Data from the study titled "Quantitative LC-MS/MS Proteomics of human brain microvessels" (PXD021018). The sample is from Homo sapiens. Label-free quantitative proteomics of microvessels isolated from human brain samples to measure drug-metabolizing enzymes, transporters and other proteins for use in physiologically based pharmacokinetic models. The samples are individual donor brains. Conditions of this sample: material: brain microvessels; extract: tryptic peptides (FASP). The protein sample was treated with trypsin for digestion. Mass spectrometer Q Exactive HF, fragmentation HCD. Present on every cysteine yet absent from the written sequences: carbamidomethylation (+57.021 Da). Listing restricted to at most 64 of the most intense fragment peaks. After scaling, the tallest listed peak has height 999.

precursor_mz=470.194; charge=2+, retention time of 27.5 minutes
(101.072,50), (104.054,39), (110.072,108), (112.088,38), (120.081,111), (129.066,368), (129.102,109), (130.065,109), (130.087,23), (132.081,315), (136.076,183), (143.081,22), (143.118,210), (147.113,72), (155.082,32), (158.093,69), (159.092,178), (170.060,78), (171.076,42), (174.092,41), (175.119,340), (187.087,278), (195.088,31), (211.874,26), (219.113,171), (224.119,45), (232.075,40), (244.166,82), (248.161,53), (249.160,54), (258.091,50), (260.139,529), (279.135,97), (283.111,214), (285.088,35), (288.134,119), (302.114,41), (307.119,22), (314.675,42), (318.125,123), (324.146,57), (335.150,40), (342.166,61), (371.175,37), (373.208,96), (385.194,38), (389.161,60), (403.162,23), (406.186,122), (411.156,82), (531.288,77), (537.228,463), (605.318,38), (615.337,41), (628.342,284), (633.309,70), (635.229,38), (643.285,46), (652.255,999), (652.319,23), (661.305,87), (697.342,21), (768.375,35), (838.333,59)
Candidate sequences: {"TWDMACR": "99%"}
Molecular formula: C38H58N12O12S2; Matched intensity: 45%; Backbone bonds with an ion: 6 of 6; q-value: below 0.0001; Species: Homo sapiens; Observed mass: 938.373 Da
Fragment matches:
ion	m/z
y1	175.12
y2	335.15
y3	406.19
y4	537.23
y5	652.26
y6	838.33
b2	288.13
b3	403.16
y1-NH3	158.09
y2-NH3	318.13
y3-NH3	389.16
y5-NH3	635.23
y6-NH3++	411.16
a2	260.14
int AC	232.08
int WD	302.11
imm. M	104.05
imm. R-NH3	112.09
imm. W	159.09